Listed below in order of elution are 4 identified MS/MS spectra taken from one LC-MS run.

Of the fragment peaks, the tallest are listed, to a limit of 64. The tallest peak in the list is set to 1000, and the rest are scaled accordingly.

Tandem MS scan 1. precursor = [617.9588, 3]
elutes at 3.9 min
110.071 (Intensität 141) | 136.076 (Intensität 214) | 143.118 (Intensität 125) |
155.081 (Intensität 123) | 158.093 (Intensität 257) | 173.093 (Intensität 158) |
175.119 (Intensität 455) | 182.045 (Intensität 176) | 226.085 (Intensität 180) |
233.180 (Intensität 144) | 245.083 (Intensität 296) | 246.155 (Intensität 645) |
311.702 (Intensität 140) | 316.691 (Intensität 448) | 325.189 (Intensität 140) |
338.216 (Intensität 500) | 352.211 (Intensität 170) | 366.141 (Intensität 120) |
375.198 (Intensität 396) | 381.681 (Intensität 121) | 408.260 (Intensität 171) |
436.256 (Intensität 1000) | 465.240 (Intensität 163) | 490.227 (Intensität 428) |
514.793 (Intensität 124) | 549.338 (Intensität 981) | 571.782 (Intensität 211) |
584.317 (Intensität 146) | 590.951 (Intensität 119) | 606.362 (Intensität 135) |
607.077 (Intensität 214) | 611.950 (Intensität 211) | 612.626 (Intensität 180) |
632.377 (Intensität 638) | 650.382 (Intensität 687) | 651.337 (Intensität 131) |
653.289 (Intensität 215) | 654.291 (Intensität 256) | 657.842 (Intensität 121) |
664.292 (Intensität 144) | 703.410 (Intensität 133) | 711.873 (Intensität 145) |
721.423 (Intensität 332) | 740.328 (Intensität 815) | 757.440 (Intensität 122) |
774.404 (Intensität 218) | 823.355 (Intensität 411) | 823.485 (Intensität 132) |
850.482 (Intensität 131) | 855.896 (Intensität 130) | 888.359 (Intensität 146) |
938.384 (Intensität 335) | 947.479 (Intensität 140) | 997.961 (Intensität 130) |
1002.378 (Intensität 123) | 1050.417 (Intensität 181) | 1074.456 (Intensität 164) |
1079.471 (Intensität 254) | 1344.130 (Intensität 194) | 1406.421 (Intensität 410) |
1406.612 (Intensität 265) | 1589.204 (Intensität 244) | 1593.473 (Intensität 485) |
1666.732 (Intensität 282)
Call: (tmtpro)-MLTAQDM(ox)SYDEAR with an M+1 precursor [99%]
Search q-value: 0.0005; Taxon: Homo sapiens
Fragment assignments:
110.071 (Intensität 141) ? | 136.076 (Intensität 214) immonium Y | 143.118 (Intensität 125) ? |
155.081 (Intensität 123) int(TA-H2O) | 158.093 (Intensität 257) y1-NH3 | 173.093 (Intensität 158) int(TA) |
175.119 (Intensität 455) y1 | 182.045 (Intensität 176) ? | 226.085 (Intensität 180) ? |
233.180 (Intensität 144) ? | 245.083 (Intensität 296) ? | 246.155 (Intensität 645) y2 |
311.702 (Intensität 140) ? | 316.691 (Intensität 448) ? | 325.189 (Intensität 140) ? |
338.216 (Intensität 500) ? | 352.211 (Intensität 170) ? | 366.141 (Intensität 120) ? |
375.198 (Intensität 396) y3 | 381.681 (Intensität 121) ? | 408.260 (Intensität 171) a1 |
436.256 (Intensität 1000) b1 | 465.240 (Intensität 163) ? | 490.227 (Intensität 428) y4 |
514.793 (Intensität 124) ? | 549.338 (Intensität 981) b2 | 571.782 (Intensität 211) ? |
584.317 (Intensität 146) ? | 590.951 (Intensität 119) ? | 606.362 (Intensität 135) ? |
607.077 (Intensität 214) ? | 611.950 (Intensität 211) parent-NH3(3+) | 612.626 (Intensität 180) ? |
632.377 (Intensität 638) b3-H2O | 650.382 (Intensität 687) b3 | 651.337 (Intensität 131) ? |
653.289 (Intensität 215) y5 | 654.291 (Intensität 256) y5+i | 657.842 (Intensität 121) ? |
664.292 (Intensität 144) ? | 703.410 (Intensität 133) b4-H2O | 711.873 (Intensität 145) ? |
721.423 (Intensität 332) b4 | 740.328 (Intensität 815) y6 | 757.440 (Intensität 122) ? |
774.404 (Intensität 218) ? | 823.355 (Intensität 411) y7-CH4SO | 823.485 (Intensität 132) ? |
850.482 (Intensität 131) ? | 855.896 (Intensität 130) ? | 888.359 (Intensität 146) ? |
938.384 (Intensität 335) y8-CH4SO | 947.479 (Intensität 140) b6-NH3 | 997.961 (Intensität 130) ? |
1002.378 (Intensität 123) y8 | 1050.417 (Intensität 181) ? | 1074.456 (Intensität 164) ? |
1079.471 (Intensität 254) ? | 1344.130 (Intensität 194) ? | 1406.421 (Intensität 410) ? |
1406.612 (Intensität 265) ? | 1589.204 (Intensität 244) ? | 1593.473 (Intensität 485) ? |
1666.732 (Intensität 282) ?

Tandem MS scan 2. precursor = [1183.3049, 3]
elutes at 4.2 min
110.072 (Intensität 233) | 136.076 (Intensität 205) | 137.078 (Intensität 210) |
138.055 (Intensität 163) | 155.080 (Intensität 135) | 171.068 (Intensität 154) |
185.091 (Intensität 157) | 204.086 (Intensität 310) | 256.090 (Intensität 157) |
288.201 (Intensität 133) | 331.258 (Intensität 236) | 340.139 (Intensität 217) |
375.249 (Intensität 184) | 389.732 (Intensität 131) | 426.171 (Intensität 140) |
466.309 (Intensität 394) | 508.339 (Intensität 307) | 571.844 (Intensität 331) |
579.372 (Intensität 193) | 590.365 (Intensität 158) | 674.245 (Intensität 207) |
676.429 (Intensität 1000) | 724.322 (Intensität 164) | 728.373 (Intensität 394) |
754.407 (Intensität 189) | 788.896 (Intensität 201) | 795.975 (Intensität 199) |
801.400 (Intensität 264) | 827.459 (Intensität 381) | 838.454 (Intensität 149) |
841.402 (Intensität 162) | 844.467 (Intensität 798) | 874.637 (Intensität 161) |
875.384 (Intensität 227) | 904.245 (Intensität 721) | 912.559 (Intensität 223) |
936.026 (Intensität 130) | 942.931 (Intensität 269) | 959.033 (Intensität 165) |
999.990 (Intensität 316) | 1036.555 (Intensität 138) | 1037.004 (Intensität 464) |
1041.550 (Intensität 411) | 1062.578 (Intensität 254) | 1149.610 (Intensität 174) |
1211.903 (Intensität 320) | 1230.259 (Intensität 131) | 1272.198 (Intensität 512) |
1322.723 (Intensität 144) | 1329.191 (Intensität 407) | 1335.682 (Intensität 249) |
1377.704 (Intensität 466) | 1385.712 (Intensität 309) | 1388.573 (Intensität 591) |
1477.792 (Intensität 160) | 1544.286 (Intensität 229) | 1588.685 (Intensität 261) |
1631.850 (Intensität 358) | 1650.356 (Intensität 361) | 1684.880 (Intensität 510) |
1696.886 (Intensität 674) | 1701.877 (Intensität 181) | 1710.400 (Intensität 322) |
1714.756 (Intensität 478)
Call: (tmtpro)-RAEHQDK(tmtpro)VDEVPGLSGQSDDVPAGK(tmtpro) with an M+1 precursor [90%]
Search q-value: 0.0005; Taxon: Homo sapiens
Fragment assignments:
110.072 (Intensität 233) immonium H | 136.076 (Intensität 205) ? | 137.078 (Intensität 210) ? |
138.055 (Intensität 163) ? | 155.080 (Intensität 135) ? | 171.068 (Intensität 154) ? |
185.091 (Intensität 157) ? | 204.086 (Intensität 310) ? | 256.090 (Intensität 157) ? |
288.201 (Intensität 133) ? | 331.258 (Intensität 236) ? | 340.139 (Intensität 217) ? |
375.249 (Intensität 184) ? | 389.732 (Intensität 131) ? | 426.171 (Intensität 140) ? |
466.309 (Intensität 394) ? | 508.339 (Intensität 307) y2 | 571.844 (Intensität 331) ? |
579.372 (Intensität 193) y3 | 590.365 (Intensität 158) ? | 674.245 (Intensität 207) ? |
676.429 (Intensität 1000) y4 | 724.322 (Intensität 164) ? | 728.373 (Intensität 394) ? |
754.407 (Intensität 189) ? | 788.896 (Intensität 201) ? | 795.975 (Intensität 199) ? |
801.400 (Intensität 264) ? | 827.459 (Intensität 381) ? | 838.454 (Intensität 149) ? |
841.402 (Intensität 162) ? | 844.467 (Intensität 798) b9(2+) | 874.637 (Intensität 161) ? |
875.384 (Intensität 227) ? | 904.245 (Intensität 721) ? | 912.559 (Intensität 223) ? |
936.026 (Intensität 130) ? | 942.931 (Intensität 269) ? | 959.033 (Intensität 165) ? |
999.990 (Intensität 316) ? | 1036.555 (Intensität 138) ? | 1037.004 (Intensität 464) ? |
1041.550 (Intensität 411) b6 | 1062.578 (Intensität 254) ? | 1149.610 (Intensität 174) ? |
1211.903 (Intensität 320) ? | 1230.259 (Intensität 131) ? | 1272.198 (Intensität 512) ? |
1322.723 (Intensität 144) ? | 1329.191 (Intensität 407) b19(2+) | 1335.682 (Intensität 249) ? |
1377.704 (Intensität 466) b20-H2O(2+) | 1385.712 (Intensität 309) ? | 1388.573 (Intensität 591) ? |
1477.792 (Intensität 160) y12 | 1544.286 (Intensität 229) ? | 1588.685 (Intensität 261) ? |
1631.850 (Intensität 358) y14 | 1650.356 (Intensität 361) ? | 1684.880 (Intensität 510) ? |
1696.886 (Intensität 674) ? | 1701.877 (Intensität 181) ? | 1710.400 (Intensität 322) ? |
1714.756 (Intensität 478) ?

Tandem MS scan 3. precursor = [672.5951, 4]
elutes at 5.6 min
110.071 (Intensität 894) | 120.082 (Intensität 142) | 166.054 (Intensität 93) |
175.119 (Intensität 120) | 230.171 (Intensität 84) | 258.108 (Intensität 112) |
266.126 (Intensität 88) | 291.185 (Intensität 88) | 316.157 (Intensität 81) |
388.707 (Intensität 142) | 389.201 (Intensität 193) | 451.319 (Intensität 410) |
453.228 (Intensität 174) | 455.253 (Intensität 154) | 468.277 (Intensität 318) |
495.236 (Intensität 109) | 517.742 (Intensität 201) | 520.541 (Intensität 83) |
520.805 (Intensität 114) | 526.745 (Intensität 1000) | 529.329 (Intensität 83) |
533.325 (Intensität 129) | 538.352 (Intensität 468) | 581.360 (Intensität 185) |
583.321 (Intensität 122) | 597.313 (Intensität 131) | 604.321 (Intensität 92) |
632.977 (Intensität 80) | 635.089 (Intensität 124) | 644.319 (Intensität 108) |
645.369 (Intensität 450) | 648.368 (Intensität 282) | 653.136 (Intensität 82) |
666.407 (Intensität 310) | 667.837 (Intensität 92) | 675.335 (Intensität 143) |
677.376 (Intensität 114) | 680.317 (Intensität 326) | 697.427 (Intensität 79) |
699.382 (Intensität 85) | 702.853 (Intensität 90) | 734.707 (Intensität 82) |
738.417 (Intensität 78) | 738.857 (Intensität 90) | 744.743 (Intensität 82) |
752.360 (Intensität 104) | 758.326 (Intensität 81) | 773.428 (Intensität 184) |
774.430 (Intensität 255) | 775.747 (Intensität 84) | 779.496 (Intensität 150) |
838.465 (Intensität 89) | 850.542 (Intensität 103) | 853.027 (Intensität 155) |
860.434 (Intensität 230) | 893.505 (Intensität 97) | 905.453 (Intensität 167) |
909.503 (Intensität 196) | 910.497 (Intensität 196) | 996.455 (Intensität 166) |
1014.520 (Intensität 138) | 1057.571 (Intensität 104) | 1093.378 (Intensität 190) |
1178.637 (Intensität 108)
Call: (tmtpro)-YLQEAFHVEPEEHQQTLQR with an M+1 precursor [99%]
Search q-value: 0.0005; Taxon: Homo sapiens
Fragment assignments:
110.071 (Intensität 894) immonium H | 120.082 (Intensität 142) immonium F | 166.054 (Intensität 93) ? |
175.119 (Intensität 120) y1 | 230.171 (Intensität 84) ? | 258.108 (Intensität 112) ? |
266.126 (Intensität 88) ? | 291.185 (Intensität 88) ? | 316.157 (Intensität 81) ? |
388.707 (Intensität 142) ? | 389.201 (Intensität 193) ? | 451.319 (Intensität 410) ? |
453.228 (Intensität 174) ? | 455.253 (Intensität 154) ? | 468.277 (Intensität 318) b1 |
495.236 (Intensität 109) ? | 517.742 (Intensität 201) ? | 520.541 (Intensität 83) ? |
520.805 (Intensität 114) ? | 526.745 (Intensität 1000) ? | 529.329 (Intensität 83) ? |
533.325 (Intensität 129) ? | 538.352 (Intensität 468) ? | 581.360 (Intensität 185) b2 |
583.321 (Intensität 122) ? | 597.313 (Intensität 131) b7(2+) | 604.321 (Intensität 92) ? |
632.977 (Intensität 80) ? | 635.089 (Intensität 124) ? | 644.319 (Intensität 108) ? |
645.369 (Intensität 450) y5 | 648.368 (Intensität 282) ? | 653.136 (Intensität 82) ? |
666.407 (Intensität 310) ? | 667.837 (Intensität 92) parent-H2O(4+) | 675.335 (Intensität 143) ? |
677.376 (Intensität 114) ? | 680.317 (Intensität 326) ? | 697.427 (Intensität 79) ? |
699.382 (Intensität 85) ? | 702.853 (Intensität 90) b9-NH3(2+) | 734.707 (Intensität 82) ? |
738.417 (Intensität 78) ? | 738.857 (Intensität 90) y12-NH3(2+) | 744.743 (Intensität 82) ? |
752.360 (Intensität 104) ? | 758.326 (Intensität 81) ? | 773.428 (Intensität 184) y6 |
774.430 (Intensität 255) y6+i | 775.747 (Intensität 84) ? | 779.496 (Intensität 150) ? |
838.465 (Intensität 89) b4 | 850.542 (Intensität 103) ? | 853.027 (Intensität 155) ? |
860.434 (Intensität 230) ? | 893.505 (Intensität 97) ? | 905.453 (Intensität 167) ? |
909.503 (Intensität 196) b5 | 910.497 (Intensität 196) y7 | 996.455 (Intensität 166) ? |
1014.520 (Intensität 138) ? | 1057.571 (Intensität 104) ? | 1093.378 (Intensität 190) ? |
1178.637 (Intensität 108) ?

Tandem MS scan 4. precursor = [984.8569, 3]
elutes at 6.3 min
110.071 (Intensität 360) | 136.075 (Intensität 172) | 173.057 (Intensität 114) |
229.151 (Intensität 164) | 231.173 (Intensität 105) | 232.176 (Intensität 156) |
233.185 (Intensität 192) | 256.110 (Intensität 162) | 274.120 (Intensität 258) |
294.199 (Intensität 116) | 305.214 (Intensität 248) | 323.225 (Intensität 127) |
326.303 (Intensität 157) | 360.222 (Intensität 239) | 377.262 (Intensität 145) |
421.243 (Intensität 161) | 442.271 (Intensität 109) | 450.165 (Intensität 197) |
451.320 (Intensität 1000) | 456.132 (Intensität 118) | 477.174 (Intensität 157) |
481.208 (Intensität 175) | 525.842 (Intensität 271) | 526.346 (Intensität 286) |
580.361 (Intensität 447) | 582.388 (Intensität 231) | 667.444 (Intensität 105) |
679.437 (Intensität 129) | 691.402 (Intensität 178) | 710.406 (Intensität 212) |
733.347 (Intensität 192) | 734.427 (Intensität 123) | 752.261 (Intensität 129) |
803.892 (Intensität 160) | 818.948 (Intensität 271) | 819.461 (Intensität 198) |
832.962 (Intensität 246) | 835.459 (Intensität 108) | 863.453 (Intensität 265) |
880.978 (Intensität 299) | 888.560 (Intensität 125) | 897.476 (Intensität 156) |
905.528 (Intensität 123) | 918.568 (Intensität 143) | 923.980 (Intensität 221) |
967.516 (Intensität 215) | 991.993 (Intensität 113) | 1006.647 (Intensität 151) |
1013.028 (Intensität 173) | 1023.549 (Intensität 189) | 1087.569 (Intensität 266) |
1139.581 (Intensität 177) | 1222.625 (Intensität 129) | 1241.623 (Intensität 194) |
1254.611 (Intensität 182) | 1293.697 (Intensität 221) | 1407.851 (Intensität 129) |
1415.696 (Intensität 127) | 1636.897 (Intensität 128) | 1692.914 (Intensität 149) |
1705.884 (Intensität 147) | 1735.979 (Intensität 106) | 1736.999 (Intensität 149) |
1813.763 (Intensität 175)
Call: (tmtpro)-K(tmtpro)DVVIQDDDVEC(cam)TM(ox)VEK(tmtpro) with an M+1 precursor [99%]
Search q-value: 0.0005
Fragment assignments:
110.071 (Intensität 360) ? | 136.075 (Intensität 172) ? | 173.057 (Intensität 114) ? |
229.151 (Intensität 164) ? | 231.173 (Intensität 105) ? | 232.176 (Intensität 156) ? |
233.185 (Intensität 192) ? | 256.110 (Intensität 162) ? | 274.120 (Intensität 258) ? |
294.199 (Intensität 116) ? | 305.214 (Intensität 248) whole tag | 323.225 (Intensität 127) ? |
326.303 (Intensität 157) ? | 360.222 (Intensität 239) ? | 377.262 (Intensität 145) ? |
421.243 (Intensität 161) ? | 442.271 (Intensität 109) ? | 450.165 (Intensität 197) ? |
451.320 (Intensität 1000) y1 | 456.132 (Intensität 118) ? | 477.174 (Intensität 157) ? |
481.208 (Intensität 175) ? | 525.842 (Intensität 271) b4(2+) | 526.346 (Intensität 286) b4(2+)+i |
580.361 (Intensität 447) y2 | 582.388 (Intensität 231) b5(2+) | 667.444 (Intensität 105) ? |
679.437 (Intensität 129) y3 | 691.402 (Intensität 178) ? | 710.406 (Intensität 212) ? |
733.347 (Intensität 192) ? | 734.427 (Intensität 123) ? | 752.261 (Intensität 129) ? |
803.892 (Intensität 160) ? | 818.948 (Intensität 271) b9(2+) | 819.461 (Intensität 198) ? |
832.962 (Intensität 246) ? | 835.459 (Intensität 108) ? | 863.453 (Intensität 265) ? |
880.978 (Intensität 299) ? | 888.560 (Intensität 125) ? | 897.476 (Intensität 156) ? |
905.528 (Intensität 123) ? | 918.568 (Intensität 143) ? | 923.980 (Intensität 221) ? |
967.516 (Intensität 215) ? | 991.993 (Intensität 113) ? | 1006.647 (Intensität 151) ? |
1013.028 (Intensität 173) b12(2+) | 1023.549 (Intensität 189) y6-CH4SO | 1087.569 (Intensität 266) ? |
1139.581 (Intensität 177) ? | 1222.625 (Intensität 129) ? | 1241.623 (Intensität 194) ? |
1254.611 (Intensität 182) ? | 1293.697 (Intensität 221) ? | 1407.851 (Intensität 129) ? |
1415.696 (Intensität 127) ? | 1636.897 (Intensität 128) b9 | 1692.914 (Intensität 149) ? |
1705.884 (Intensität 147) ? | 1735.979 (Intensität 106) b10 | 1736.999 (Intensität 149) ? |
1813.763 (Intensität 175) ?

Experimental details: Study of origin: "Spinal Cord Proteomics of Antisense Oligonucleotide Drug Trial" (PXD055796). In terms of species, the sample is from Homo sapiens. Sample details: run type: fraction series; material: spinal cord tissue; extract: high-pH reversed-phase peptide fraction; fraction: 60. Protein digestion was performed with trypsin. The instrument in this experiment was Orbitrap Astral; ions were fragmented by HCD.